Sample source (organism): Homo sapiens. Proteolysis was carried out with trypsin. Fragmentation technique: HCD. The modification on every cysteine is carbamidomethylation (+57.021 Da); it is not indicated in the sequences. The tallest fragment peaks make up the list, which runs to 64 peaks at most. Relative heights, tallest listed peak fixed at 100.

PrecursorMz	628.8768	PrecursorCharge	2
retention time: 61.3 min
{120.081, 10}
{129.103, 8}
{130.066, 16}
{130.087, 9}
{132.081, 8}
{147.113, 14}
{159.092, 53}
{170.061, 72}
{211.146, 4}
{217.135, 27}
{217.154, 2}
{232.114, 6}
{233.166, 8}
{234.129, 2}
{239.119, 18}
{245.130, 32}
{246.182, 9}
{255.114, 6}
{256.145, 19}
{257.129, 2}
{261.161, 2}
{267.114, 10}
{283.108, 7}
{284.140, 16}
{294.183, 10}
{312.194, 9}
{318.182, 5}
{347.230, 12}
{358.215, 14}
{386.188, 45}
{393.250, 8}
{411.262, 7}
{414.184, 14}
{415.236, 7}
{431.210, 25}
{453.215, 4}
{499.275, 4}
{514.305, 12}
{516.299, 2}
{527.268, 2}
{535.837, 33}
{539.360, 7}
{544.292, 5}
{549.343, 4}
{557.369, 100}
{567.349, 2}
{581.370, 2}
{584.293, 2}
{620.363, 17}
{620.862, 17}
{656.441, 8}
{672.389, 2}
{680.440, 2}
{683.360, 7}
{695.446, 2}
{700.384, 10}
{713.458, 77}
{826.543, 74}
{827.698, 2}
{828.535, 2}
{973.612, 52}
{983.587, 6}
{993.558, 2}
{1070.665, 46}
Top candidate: WPFLGVPLTVK
Match probability: 0.99
Modified residues: none | Chemical formula: C64H97N13O13 | Protein match: Fatty-acid amide hydrolase 2 (FAAH2, Q6GMR7) | Location: 121-131 | Measured neutral mass: 1255.739 Da | Residues whose order the peaks leave open: P7-L8
Peak identities:
imm. F: 120.081
y1-H2O: 129.103
y1-NH3: 130.087
y1: 147.113
imm. W: 159.092
PL internal: 211.146
PF-CO internal: 217.135
FL-CO internal: 233.166
PF internal: 245.130
y2: 246.182
a2: 256.145
FL internal: 261.161
b2: 284.140
PLT-H2O internal: 294.183
PLT internal: 312.194
FLG internal: 318.182
y3: 347.230
PFL internal: 358.215
VPLT internal: 411.262
PFLG internal: 415.236
b3: 431.210
PFLGV internal: 514.305
a4: 516.299
y10++: 535.837
y5-H2O: 539.360
b4: 544.292
y5: 557.369
precursor-NH3++: 620.363
precursor-NH3++ 13C: 620.862
y6: 656.441
a6: 672.389
y7-H2O: 695.446
b6: 700.384
y7: 713.458
y8: 826.543
y9: 973.612
b9-H2O: 993.558
y10: 1070.665